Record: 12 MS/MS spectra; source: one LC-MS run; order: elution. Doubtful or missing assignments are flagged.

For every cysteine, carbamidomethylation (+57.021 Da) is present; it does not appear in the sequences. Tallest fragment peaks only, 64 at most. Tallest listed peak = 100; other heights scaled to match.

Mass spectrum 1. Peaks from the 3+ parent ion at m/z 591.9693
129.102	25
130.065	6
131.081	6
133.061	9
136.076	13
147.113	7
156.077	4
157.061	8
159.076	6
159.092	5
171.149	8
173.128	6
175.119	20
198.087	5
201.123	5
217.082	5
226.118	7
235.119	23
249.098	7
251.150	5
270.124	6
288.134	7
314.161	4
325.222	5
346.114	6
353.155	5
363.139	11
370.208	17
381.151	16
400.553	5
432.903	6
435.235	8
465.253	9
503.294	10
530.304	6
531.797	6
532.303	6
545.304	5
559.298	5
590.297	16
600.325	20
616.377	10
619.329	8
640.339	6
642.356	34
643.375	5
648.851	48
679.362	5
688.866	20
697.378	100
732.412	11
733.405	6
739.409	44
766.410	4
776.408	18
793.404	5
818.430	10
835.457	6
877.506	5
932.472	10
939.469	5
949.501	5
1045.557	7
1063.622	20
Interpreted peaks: y1 = 175.119 | y3 = 435.235 | y6 = 835.457 | y7 = 949.501 | y8(2+) = 531.797 | y9(2+) = 600.325 | y10(2+) = 648.851 | y11(2+) = 697.378 | y11(3+) = 465.253 | b3 = 381.151 | b5(2+) = 288.134 | y6-NH3 = 818.430 | y7-NH3 = 932.472 | y8-NH3 = 1045.557 | y10-NH3(2+) = 640.339 | y11-NH3(2+) = 688.866 | b3-H2O = 363.139 | a3 = 353.155 | int(HP) = 235.119 | int(HL) = 251.150 | int(PPHLN) = 559.298 | immonium Y = 136.076 | y8(2+) 13C = 532.303
Top candidate: DQHPPHLNPFRPYR
Probability correct: 99%
Share of listed intensity explained: 48%
Cleavages seen: 8 of 13
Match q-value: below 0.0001

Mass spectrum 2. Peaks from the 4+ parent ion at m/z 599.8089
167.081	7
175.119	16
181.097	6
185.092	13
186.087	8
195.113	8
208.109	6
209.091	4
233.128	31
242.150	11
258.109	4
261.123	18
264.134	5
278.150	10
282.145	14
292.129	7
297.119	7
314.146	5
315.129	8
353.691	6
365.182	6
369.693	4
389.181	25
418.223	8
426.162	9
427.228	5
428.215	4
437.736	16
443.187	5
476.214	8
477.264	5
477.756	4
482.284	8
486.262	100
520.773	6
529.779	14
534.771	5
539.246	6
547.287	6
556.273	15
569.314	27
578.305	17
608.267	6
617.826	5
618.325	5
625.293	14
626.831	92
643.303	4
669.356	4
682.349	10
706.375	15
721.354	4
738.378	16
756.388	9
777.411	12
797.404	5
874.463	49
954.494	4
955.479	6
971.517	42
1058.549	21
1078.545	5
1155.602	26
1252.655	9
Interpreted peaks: y1 = 175.119 | y4 = 482.284 | y5 = 569.314 | y6 = 706.375 | y6(2+) = 353.691 | y7 = 777.411 | y8 = 874.463 | y8(2+) = 437.736 | y9 = 971.517 | y9(2+) = 486.262 | y10 = 1058.549 | y10(2+) = 529.779 | y11 = 1155.602 | y11(2+) = 578.305 | y12 = 1252.655 | y12(2+) = 626.831 | y12(3+) = 418.223 | b2 = 242.150 | b4 = 427.228 | b5 = 556.273 | b6 = 669.356 | b7 = 756.388 | y9-NH3 = 954.494 | y10-H2O(2+) = 520.773 | y12-H2O(2+) = 617.826 | y13-NH3(2+) = 682.349 | b3-NH3 = 282.145 | b5-NH3 = 539.246 | b7-H2O = 738.378 | int(SP-H2O) = 167.081 | int(SP) = 185.092 | int(QG) = 186.087 | int(PP) = 195.113 | int(PY-CO) = 233.128 | int(QE) = 258.109 | int(PY) = 261.123 | int(YQ-CO) = 264.134 | int(YQ) = 292.129 | int(GQE-H2O) = 297.119 | int(QGQ) = 314.146 | int(GQE) = 315.129 | int(PYQ) = 389.181 | int(GQEL) = 428.215 | int(QGQE) = 443.187 | int(SPYQ) = 476.214 | int(PPSPPA) = 547.287 | y12-H2O(2+) 13C = 618.325
Top candidate: IQGQELSPYQPPSPPAHSGLHR
Probability correct: 99%
Share of listed intensity explained: 88%
Cleavages seen: 15 of 21
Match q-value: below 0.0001

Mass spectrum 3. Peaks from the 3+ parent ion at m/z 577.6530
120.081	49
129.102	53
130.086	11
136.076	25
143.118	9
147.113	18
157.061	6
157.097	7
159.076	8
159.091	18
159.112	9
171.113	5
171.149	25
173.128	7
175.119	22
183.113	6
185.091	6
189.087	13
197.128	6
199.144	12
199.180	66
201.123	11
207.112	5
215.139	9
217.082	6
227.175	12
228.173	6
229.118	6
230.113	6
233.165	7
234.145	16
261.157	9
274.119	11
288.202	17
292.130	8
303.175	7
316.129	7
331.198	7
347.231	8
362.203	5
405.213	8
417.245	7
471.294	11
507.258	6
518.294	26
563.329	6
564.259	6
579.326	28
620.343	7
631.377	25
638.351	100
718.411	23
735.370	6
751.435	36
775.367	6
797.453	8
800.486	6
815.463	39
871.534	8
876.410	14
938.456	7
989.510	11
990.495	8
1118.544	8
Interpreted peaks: y1 = 175.119 | y2 = 288.202 | y3 = 417.245 | y4 = 518.294 | y5 = 631.377 | y6 = 718.411 | y7 = 815.463 | b2 = 228.173 | y7-H2O = 797.453 | int(KEF) = 405.213 | immonium F = 120.081
Top candidate: VKEFLANNPSLTEIR
Probability correct: 99%
Share of listed intensity explained: 24%
Cleavages seen: 8 of 14
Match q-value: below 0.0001

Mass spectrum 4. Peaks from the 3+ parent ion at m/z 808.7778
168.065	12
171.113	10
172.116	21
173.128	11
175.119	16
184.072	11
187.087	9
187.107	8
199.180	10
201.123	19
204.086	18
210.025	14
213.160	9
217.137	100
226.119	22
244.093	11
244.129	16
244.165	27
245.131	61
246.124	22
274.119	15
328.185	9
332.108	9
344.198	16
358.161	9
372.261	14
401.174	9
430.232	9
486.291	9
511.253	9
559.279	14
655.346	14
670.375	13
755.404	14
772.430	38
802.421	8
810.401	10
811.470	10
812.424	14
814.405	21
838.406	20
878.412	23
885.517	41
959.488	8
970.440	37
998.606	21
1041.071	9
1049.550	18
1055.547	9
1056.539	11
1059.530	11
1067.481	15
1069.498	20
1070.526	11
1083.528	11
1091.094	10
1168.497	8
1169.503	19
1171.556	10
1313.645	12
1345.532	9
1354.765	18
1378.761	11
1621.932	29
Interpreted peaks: y2 = 244.165 | y3 = 372.261 | y7 = 772.430 | y8 = 885.517 | y9 = 998.606 | y13 = 1354.765 | y16 = 1621.932 | y16(2+) = 811.470 | y20(2+) = 1041.071 | b2 = 245.131 | b3 = 344.198 | b13 = 1313.645 | b21(2+) = 1091.094 | y7-NH3 = 755.404 | a2 = 217.137 | int(GGE) = 244.093 | int(SED) = 332.108 | int(PGIGGE) = 511.253
Top candidate: MLVSEDKPGIGGELLLGQNTKPK
Probability correct: 90%
Share of listed intensity explained: 42%
Cleavages seen: 10 of 22
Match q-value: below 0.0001

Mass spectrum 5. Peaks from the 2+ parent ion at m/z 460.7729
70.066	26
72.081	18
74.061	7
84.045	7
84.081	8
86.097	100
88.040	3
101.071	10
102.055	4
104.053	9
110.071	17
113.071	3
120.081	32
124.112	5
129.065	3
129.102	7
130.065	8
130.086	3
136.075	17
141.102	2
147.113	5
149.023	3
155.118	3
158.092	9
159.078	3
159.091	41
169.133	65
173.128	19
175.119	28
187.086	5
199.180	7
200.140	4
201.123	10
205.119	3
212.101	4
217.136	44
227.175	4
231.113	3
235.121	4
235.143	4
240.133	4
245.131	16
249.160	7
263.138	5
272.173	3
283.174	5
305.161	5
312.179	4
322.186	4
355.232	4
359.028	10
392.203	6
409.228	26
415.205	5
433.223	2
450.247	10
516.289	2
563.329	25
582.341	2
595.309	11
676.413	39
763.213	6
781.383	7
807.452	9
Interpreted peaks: y1 = 175.119 | y2 = 322.186 | y3 = 450.247 | y4 = 563.329 | y5 = 676.413 | y6 = 807.452 | b2 = 245.131 | y1-NH3 = 158.092 | y2-NH3 = 305.161 | y3-NH3 = 433.223 | a2 = 217.136 | int(LL-CO) = 199.180 | int(LL) = 227.175 | int(LLQ) = 355.232 | immonium Q-NH3 = 84.045 | immonium L/I = 86.097 | immonium Q = 101.071 | immonium M = 104.053 | immonium F = 120.081
Top candidate: LMLLQFR
Probability correct: 99%
Share of listed intensity explained: 47%
Cleavages seen: 6 of 6
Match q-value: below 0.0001

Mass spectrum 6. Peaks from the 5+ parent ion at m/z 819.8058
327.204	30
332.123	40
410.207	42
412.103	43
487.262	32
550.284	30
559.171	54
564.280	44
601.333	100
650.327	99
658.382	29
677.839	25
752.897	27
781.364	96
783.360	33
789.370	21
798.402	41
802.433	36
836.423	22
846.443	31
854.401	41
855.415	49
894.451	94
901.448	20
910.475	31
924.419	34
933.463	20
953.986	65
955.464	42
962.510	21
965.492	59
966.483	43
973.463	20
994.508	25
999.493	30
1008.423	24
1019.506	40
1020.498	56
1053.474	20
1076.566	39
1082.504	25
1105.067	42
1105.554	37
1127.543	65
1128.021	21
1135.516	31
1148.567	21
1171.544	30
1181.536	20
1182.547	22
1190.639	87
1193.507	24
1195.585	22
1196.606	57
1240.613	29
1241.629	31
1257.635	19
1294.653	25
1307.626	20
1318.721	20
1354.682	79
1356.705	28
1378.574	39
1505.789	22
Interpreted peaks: y5 = 601.333 | y8 = 994.508 | y10 = 1190.639 | y11 = 1318.721 | y13(2+) = 752.897 | y14(2+) = 802.433 | y16(2+) = 910.475 | y17(2+) = 953.986 | y18(2+) = 1019.506 | y22(2+) = 1196.606 | b8 = 973.463 | y4-NH3 = 487.262 | y9-NH3 = 1076.566 | b3-H2O = 332.123 | b8-H2O = 955.464 | b18-H2O(2+) = 1020.498
Top candidate: DSFPEQLRPDYQLNPSGIMSESVADKPVHQQPPYPK
Probability correct: 90%
Share of listed intensity explained: 29%
Cleavages seen: 11 of 35
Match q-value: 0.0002
Source protein: Uncharacterized protein (LOC121818625, A0AC11D837)
Probably co-isolated: SVGQYDNHGSFGELALMYNTPR (3+, m/z 819.38): y5 = 650.327 | y6 = 781.364 | y7 = 894.451 | y8 = 965.492 | b13 = 1378.574

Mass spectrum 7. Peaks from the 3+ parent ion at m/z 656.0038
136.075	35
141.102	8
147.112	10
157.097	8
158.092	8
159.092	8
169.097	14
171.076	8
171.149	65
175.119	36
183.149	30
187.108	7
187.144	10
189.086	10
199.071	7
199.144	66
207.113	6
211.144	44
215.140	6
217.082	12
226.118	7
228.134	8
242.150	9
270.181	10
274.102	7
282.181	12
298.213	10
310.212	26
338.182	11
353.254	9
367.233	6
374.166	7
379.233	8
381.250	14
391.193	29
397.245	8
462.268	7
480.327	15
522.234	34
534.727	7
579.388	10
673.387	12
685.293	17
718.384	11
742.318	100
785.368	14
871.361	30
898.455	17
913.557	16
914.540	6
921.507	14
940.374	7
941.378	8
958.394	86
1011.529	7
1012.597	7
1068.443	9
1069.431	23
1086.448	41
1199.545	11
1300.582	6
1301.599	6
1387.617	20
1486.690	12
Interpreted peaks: y1 = 175.119 | y3 = 391.193 | y4 = 522.234 | y5 = 685.293 | y6 = 742.318 | y7 = 871.361 | y8 = 958.394 | y9 = 1086.448 | y10 = 1199.545 | y11 = 1300.582 | y12 = 1387.617 | y13 = 1486.690 | b2 = 199.144 | b3 = 270.181 | b4 = 367.233 | b6 = 579.388 | y1-NH3 = 158.092 | y3-NH3 = 374.166 | y8-H2O = 940.374 | y9-H2O = 1068.443 | y9-NH3 = 1069.431 | y9-H2O(2+) = 534.727 | a2 = 171.149 | int(AP-CO) = 141.102 | int(AP) = 169.097 | int(ST-H2O) = 171.076 | int(PL-CO) = 183.149 | int(VS) = 187.108 | int(TL-CO) = 187.144 | int(ST) = 189.086 | int(SE-H2O) = 199.071 | int(PL) = 211.144 | int(TL) = 215.140 | int(SE) = 217.082 | int(LQ) = 242.150 | int(SEG) = 274.102 | int(APL) = 282.181 | int(PLV) = 310.212 | int(VAPL) = 381.250 | int(PLVS) = 397.245 | immonium Y = 136.075
Top candidate: VVAPLVSTLQSEGYMSER
Probability correct: 99%
Share of listed intensity explained: 80%
Cleavages seen: 15 of 17
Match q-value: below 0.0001
Source protein: Golgi associated RAB2 interactor family member 3 (GARIN3, A0AC11CAZ1)

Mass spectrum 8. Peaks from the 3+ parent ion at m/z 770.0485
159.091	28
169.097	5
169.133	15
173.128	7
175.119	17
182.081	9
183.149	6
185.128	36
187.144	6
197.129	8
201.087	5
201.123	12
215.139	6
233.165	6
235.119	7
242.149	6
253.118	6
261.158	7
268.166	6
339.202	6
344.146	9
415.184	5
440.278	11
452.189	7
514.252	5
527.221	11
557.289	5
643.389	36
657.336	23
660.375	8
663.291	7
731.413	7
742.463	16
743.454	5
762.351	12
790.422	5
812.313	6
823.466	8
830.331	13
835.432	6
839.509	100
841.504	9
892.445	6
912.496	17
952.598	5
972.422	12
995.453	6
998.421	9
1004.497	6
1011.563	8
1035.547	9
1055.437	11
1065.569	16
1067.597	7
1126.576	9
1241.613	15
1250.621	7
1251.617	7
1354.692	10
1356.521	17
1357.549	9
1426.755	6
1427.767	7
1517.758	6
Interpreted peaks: y1 = 175.119 | y6 = 643.389 | y7 = 742.463 | y8 = 839.509 | y9 = 952.598 | b8 = 830.331 | b10 = 998.421 | b11 = 1055.437 | b13 = 1356.521 | b8-H2O = 812.313 | int(GAL) = 242.149 | immonium W = 159.091
Top candidate: SCHPGFGSPAGWDIPVGALVQR
Probability correct: 90%
Share of listed intensity explained: 36%
Cleavages seen: 8 of 21
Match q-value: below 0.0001

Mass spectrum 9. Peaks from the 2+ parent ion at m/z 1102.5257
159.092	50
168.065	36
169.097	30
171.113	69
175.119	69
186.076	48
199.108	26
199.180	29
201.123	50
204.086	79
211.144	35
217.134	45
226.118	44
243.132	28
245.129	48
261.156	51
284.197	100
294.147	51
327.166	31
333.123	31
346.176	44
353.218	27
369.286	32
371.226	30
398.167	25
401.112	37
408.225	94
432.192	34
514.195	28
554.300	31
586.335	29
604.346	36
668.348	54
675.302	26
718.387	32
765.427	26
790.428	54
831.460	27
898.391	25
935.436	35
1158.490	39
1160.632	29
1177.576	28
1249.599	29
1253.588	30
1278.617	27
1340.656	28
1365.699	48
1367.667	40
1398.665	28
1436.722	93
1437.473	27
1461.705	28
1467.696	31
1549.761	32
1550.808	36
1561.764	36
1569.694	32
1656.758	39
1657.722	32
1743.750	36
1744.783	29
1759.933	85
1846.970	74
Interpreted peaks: y2 = 294.147 | y4 = 554.300 | y5 = 668.348 | b2 = 171.113 | b3 = 284.197 | y5-CH4SO = 604.346
Top candidate: IGLLSSGDGSYEEDINFLM[+15.9949]K
Probability correct: 85%
Share of listed intensity explained: 13%
Cleavages seen: 5 of 19
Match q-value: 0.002

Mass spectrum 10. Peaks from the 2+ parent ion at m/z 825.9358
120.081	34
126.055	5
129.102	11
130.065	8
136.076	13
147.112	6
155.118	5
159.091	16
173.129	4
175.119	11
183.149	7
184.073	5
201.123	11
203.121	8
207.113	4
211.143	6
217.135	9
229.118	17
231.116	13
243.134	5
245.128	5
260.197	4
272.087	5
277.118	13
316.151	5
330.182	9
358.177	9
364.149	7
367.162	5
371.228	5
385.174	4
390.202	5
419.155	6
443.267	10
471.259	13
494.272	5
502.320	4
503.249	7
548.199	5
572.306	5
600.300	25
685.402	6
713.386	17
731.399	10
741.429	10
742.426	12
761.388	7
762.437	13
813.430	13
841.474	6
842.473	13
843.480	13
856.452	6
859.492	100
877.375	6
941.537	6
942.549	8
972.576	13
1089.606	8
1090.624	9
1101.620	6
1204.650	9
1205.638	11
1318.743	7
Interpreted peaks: y1 = 147.112 | y2 = 260.197 | y4 = 502.320 | y6 = 762.437 | y7 = 859.492 | y8 = 972.576 | y9 = 1101.620 | b2 = 229.118 | b3 = 316.151 | y1-H2O = 129.102 | y3-H2O = 371.228 | y7-H2O = 841.474 | y7-NH3 = 842.473 | b4-H2O = 385.174 | a2 = 201.123 | int(PPY) = 358.177 | int(SFE) = 364.149 | int(FEL) = 390.202 | int(LPPY) = 471.259 | int(PYIE) = 503.249 | int(PPYIE) = 600.300 | int(PPYIEL) = 713.386 | immonium F = 120.081 | immonium Y = 136.076 | y7-NH3 13C = 843.480
Top candidate: IDSSFELPPYIELK
Probability correct: 99%
Share of listed intensity explained: 54%
Cleavages seen: 9 of 13
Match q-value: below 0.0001
Source protein: Uncharacterized protein (LOC121816234, A0AC11DES0)

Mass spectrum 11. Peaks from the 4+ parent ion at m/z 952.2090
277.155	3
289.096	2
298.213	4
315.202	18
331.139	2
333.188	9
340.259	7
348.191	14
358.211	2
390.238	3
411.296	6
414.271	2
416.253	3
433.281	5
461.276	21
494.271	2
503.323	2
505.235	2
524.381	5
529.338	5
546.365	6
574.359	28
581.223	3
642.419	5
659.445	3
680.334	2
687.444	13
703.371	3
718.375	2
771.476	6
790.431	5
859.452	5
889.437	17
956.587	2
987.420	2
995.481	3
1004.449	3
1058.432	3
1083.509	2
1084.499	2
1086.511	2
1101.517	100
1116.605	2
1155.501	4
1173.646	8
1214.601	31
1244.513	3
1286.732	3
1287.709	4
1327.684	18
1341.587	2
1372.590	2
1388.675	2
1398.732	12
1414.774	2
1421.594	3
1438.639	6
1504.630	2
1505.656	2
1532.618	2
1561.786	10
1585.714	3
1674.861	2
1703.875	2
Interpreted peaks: y3 = 315.202 | y4 = 414.271 | y7 = 771.476 | y9 = 956.587 | y10 = 1116.605 | y11 = 1173.646 | y12 = 1286.732 | y13 = 1414.774
Top candidate: GIWGSVCDDGWGTKEEQVVCQQLGCGKPIFVPAK
Probability correct: 60%
Probably co-isolated: LLIYAILPDGEVVGDSAR (2+, m/z 951.02): y3 = 333.188 | b3 = 340.259 | b4 = 503.323 | y5 = 505.235 | b5 = 574.359 | b6 = 687.444 | y7 = 703.371 | y9 = 889.437 | y11 = 1101.517 | y12 = 1214.601 | y13 = 1327.684 | y15 = 1561.786 | y16 = 1674.861

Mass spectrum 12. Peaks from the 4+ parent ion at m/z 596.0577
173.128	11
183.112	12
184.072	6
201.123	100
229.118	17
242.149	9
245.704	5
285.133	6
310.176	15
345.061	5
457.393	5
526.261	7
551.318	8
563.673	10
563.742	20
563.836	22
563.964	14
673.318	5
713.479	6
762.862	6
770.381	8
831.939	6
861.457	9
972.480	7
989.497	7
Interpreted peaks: y2 = 310.176 | y4 = 551.318 | y6 = 861.457 | y7 = 989.497 | b2 = 229.118 | b16(2+) = 972.480 | a2 = 201.123 | int(IQ) = 242.149 | int(FH) = 285.133
Top candidate: DLLSIFHQMGHIQYFLQYK
Probability correct: 90%
Share of listed intensity explained: 55%
Cleavages seen: 6 of 18
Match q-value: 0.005

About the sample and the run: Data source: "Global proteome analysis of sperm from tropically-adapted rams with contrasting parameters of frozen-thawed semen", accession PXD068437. The sample analysed here came from Ovis aries. Label-free shotgun proteomics of sperm from tropically adapted hair rams classified as high or low semen freezability based on the loss of post-thaw motility. Each ram contributed two pooled sperm samples, from odd- and even-numbered collection days, each run in technical duplicate. The aim was to find proteins linked to sperm cryotolerance. Washed sperm lysed in urea buffer, acetone-precipitated, reduced with DTT, alkylated with iodoacetamide, trypsin digested, C18 desalted; nano-UHPLC C18 with 170 min gradient, Q Exactive Plus, positive-mode DDA top-20 HCD, technical duplicates. Conditions of this sample: strain: hair sheep. The proteins underwent trypsin digestion. The instrument was Q Exactive Plus.